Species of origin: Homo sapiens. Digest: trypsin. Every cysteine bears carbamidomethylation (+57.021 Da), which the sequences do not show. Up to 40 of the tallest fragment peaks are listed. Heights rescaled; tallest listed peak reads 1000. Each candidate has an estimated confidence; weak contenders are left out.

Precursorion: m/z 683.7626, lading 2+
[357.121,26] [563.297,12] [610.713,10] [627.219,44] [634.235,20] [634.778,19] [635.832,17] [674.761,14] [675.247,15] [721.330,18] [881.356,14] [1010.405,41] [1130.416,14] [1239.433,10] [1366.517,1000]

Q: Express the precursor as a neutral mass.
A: Using (m/z − 1.00728) × 2, the mass is 1365.511 Da.

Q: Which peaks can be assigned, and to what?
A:
1366.52	p
627.22	y(8)^2
1010.41	y(7)
357.12	b(2)
634.78	p-H3PO4^2
721.33	y(5)
675.25	p-NH3^2
674.76	p-H2O^2
881.36	y(6)
610.71	b(8)^2

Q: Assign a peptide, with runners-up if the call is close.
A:
- LY[+79.9663]ECEECRK (0.99)

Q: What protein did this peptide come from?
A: Zinc finger protein 829 (ZNF829, Q3KNS6), residues 351 to 359.

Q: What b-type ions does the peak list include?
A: b2 and b8.